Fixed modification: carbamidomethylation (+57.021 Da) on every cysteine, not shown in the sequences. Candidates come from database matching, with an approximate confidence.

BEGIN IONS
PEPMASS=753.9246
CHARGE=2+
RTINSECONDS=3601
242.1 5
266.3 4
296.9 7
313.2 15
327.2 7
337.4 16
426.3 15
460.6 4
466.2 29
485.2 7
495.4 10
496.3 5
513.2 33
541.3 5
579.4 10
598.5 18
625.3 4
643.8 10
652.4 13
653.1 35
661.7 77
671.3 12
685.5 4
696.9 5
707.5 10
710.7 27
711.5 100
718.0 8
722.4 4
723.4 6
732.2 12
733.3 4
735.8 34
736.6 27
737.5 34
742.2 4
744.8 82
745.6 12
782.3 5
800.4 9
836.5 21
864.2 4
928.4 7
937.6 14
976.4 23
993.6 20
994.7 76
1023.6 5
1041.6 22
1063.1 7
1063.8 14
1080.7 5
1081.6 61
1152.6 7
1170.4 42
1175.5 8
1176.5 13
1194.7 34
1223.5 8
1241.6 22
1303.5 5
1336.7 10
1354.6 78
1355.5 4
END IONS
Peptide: AIQLSGTEQLEALK[Label:13C(6)]
Match confidence: 0.99
Elemental formula: C59[13C]6H113N17O23
Theoretical neutral mass: 1505.8397 Da
Mass error: -3.3 ppm
Bonds covered: 11 of 13
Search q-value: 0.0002
Protein: COP9 signalosome complex subunit 4 (Cops4, O88544)
Taxon: Mus musculus
Order not shown by the fragments: A1-I2, L13-K14
Interpreted peaks: y2 (266.3), b3 (313.2), y3 (337.4), b4 (426.3), y4 (466.2), a5 (485.2), b5-H2O (495.4), b5 (513.2), y10^2 (541.3), y5 (579.4), y12^2 (661.7), b7 (671.3), y6 (707.5), p-H2O^2 (744.8), b8-H2O (782.3), b8 (800.4), y7 (836.5), b9 (928.4), y8 (937.6), y9 (994.7), b10-H2O (1023.6), b10 (1041.6), y10 (1081.6), b11-H2O (1152.6), y11 (1194.7), b12 (1241.6), b13-H2O (1336.7)

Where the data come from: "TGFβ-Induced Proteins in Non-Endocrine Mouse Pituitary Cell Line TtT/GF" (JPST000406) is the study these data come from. The biological material was derived from Mus musculus. Sample conditions: strain: TtT/GF; material: cultured cells; silac mix: vehicle (light) and TGFβ (heavy); fraction: fraction 4. Digestion protease: trypsin. Run on LTQ Orbitrap. Fragments were measured at unit resolution, so match them within 0.5 m/z.